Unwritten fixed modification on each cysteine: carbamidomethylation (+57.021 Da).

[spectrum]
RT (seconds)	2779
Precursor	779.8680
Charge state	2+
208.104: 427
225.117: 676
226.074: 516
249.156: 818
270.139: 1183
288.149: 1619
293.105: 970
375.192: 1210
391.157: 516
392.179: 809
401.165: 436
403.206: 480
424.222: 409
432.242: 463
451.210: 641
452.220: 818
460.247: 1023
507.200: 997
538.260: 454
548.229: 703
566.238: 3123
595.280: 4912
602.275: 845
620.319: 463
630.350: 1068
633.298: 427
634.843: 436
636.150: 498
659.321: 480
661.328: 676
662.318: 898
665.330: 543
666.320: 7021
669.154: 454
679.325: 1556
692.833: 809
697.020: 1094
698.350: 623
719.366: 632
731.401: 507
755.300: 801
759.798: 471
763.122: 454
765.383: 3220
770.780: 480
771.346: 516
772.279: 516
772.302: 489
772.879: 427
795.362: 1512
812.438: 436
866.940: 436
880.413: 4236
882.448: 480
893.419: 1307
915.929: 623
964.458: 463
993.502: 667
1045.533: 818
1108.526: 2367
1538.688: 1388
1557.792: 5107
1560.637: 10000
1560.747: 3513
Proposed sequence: SSLYDIDVAGYNNK
How sure: 99%
Chemical formula: C68H103N17O25; Mass error: -6.2 ppm; Explained intensity: 45%; Precursor neutral mass: 1557.721 Da
Peak assignments: 270.139 is b3-H2O | 288.149 is b3 | 375.192 is y3 | 392.179 is internal-LYD | 451.210 is b4 | 538.260 is y4 | 548.229 is b5-H2O | 566.238 is b5 | 595.280 is y5 | 661.328 is b6-H2O | 666.320 is y6 | 679.325 is b6 | 692.833 is y12 2+ | 765.383 is y7 | 771.346 is parent-NH3 2+ | 880.413 is y8 | 893.419 is b8 | 964.458 is b9 | 993.502 is y9 | 1108.526 is y10

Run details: Digested with trypsin.